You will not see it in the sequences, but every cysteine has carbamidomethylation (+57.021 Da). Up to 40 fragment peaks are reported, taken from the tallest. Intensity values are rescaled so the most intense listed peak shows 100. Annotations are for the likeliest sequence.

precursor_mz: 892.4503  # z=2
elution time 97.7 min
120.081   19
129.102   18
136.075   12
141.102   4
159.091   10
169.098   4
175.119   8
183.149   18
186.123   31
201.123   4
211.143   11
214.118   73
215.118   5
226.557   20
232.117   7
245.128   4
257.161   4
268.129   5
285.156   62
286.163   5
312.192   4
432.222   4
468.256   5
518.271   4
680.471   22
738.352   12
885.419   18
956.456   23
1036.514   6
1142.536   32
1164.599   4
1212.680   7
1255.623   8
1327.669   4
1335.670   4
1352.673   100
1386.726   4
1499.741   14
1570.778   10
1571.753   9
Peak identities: y1 = 175.119; y4 = 518.271; y6 = 738.352; y7 = 885.419; y8 = 956.456; y9 = 1142.536; y10 = 1255.623; y11 = 1352.673; y12 = 1499.741; y13 = 1570.778; b2 = 214.118; b3 = 285.156; b4 = 432.222; b3-NH3 = 268.129; a2 = 186.123; a3 = 257.161; internal PI-CO = 183.149; internal PI = 211.143; internal FP = 245.128; internal PIWA = 468.256; Imm-F = 120.081; Imm-Y = 136.075; Imm-W = 159.091
What it could be: {"NVAFPIWAFGYQQSR": "confident"}
Modified residues: none | Theoretical neutral mass: 1782.8842 Da | Error: +1.0 ppm | Cleavages seen: 10 of 14 | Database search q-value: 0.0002 | Protein: Family 31 glycosyl hydrolase, alpha-glucosidase (Ferpe_1831, H9UED9) | Protein's organism: Fervidobacterium pennivorans | Measured neutral mass: 1782.886 Da

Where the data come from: Source species: Fervidobacterium pennivorans DSM 9078. Sample details: strain: DSM 9078; genome: CP003260. enzyme=trypsin. Instrument used: Orbitrap Exploris 480.